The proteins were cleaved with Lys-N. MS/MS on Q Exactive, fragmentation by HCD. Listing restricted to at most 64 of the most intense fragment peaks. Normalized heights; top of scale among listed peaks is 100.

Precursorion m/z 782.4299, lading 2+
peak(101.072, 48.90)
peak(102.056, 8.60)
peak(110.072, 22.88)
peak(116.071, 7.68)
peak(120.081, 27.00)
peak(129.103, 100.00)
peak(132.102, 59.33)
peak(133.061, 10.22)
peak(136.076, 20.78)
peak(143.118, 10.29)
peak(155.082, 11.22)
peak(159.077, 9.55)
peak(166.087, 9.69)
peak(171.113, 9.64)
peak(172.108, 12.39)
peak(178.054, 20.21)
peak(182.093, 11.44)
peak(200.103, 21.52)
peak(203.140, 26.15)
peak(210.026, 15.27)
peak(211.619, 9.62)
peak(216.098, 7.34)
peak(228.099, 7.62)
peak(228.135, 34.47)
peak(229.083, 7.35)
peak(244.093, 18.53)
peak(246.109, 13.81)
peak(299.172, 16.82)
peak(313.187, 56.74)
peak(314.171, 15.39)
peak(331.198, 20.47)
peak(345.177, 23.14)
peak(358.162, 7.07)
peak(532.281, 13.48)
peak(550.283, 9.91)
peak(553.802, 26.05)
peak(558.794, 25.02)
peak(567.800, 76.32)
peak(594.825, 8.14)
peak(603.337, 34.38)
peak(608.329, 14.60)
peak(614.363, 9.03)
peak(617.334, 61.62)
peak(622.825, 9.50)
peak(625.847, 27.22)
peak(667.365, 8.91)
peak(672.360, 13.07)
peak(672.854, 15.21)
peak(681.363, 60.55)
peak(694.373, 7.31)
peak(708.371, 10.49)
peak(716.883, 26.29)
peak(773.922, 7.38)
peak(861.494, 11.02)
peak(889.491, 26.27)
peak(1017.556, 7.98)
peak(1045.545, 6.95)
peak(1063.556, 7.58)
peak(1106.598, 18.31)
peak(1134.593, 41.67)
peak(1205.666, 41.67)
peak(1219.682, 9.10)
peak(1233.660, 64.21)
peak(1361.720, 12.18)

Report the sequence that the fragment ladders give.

At charge 2+, a precursor m/z of 782.4299 gives a neutral mass of 1562.845 Da.

y series, read from the C-terminus, beginning at water plus a proton (19.018):
y1 132.102: +113.084 = L/I
y2 203.140: +71.038 = A
y3 331.198: +128.058 = Q
y 1106.598: +775.400 = a gap of unknown composition
y 1219.682: +113.084 = L/I
From the last y ion to the intact peptide (MH+): 344.17 = a gap of unknown composition

b series (read from the N-terminus; start 1.007, a proton):
b 345.177: +344.170 = a gap of unknown composition
b 614.363: +269.186 = maybe L/I + R; order not shown
b 889.491: +275.128 = maybe F + Q, or K + M(+15.99); order not shown
b 1063.556: +174.065 = perhaps S + S
b 1134.593: +71.037 = A
b 1233.660: +99.067 = V
b 1361.720: +128.060 = Q
From the end of the b ladder to the whole peptide (MH+, less water): 184.12 = maybe A + L/I; order not shown

Across the two ladders, b 614.363 to the complement of y 1106.598: 156.10 = R

Partial sequence: <344.170>LR<275.128><174.065>AVQAL. I and L are not distinguished.

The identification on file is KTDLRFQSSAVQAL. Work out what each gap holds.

- KTD: calculated 344.170, observed 344.170
- FQ: calculated 275.127, observed 275.128
- SS: calculated 174.064, observed 174.065
The whole peptide comes to 1562.842 Da, against 1562.845 measured.

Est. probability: 99%
Annotated peaks:
101.072	Q immonium
120.081	F immonium
132.102	y1
143.118	internal AV-CO
159.077	internal SA
171.113	internal AV
172.108	internal QA-CO
200.103	internal QA
203.140	y2
216.098	internal QS
228.099	internal SSA-H2O
228.135	internal VQ
246.109	internal SSA
299.172	internal AVQ
313.187	y3-H2O
314.171	y3-NH3
331.198	y3
345.177	b3
532.281	b9++
553.802	y10++
558.794	b10-H2O++
567.800	b10++
608.329	b11-H2O++
614.363	b5
617.334	b11++
672.360	b12-H2O++
672.854	b12-NH3++
681.363	b12++
708.371	b13-NH3++
716.883	b13++
773.922	p-NH3++
861.494	a7
889.491	b7
1045.545	b9-H2O
1063.556	b9
1106.598	y10
1134.593	b10
1205.666	a11
1219.682	y11
1233.660	b11
1361.720	b12